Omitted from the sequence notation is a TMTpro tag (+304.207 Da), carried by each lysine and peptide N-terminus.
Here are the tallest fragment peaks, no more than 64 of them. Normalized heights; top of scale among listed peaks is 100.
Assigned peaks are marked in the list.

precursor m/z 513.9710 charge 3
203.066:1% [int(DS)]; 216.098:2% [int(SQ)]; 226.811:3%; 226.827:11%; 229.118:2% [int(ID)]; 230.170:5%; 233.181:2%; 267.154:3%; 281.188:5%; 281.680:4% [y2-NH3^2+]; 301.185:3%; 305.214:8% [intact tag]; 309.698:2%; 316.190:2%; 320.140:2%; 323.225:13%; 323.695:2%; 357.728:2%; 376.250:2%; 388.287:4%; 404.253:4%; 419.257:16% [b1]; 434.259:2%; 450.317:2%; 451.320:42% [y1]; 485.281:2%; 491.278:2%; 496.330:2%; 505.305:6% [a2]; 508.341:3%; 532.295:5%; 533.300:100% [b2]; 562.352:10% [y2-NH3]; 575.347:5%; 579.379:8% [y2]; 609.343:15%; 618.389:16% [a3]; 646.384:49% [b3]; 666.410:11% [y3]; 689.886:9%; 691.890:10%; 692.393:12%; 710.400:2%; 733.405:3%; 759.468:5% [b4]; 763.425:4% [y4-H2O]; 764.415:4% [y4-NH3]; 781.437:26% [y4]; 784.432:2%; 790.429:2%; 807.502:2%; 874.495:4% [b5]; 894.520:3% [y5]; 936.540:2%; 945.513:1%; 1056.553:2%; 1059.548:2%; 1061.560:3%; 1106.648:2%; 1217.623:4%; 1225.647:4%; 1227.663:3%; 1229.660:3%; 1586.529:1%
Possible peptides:
- NNLIDSQK: confident
Elemental formula: C54[13C]14H116N14[15N]4O21; Calculated monoisotopic mass: 1538.8914 Da; Error: -0.1 ppm; Bonds covered: 7 of 7; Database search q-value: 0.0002; Protein match: Ribose 5-phosphate isomerase B (rpiB, Q6MLK0); Position in protein: 61-68; Residues the ladder does not order: none

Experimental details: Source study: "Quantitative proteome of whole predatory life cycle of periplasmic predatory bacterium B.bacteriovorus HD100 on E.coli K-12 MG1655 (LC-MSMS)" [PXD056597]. The sample was taken from Bdellovibrio bacteriovorus HD100. Recorded for this sample: strain: HD100 and K-12 MG1655; material: cell pellet; genotype: wild type; medium: Ca/HEPES buffer. Digested with trypsin. Tandem mass spectra were obtained on Orbitrap Fusion Lumos.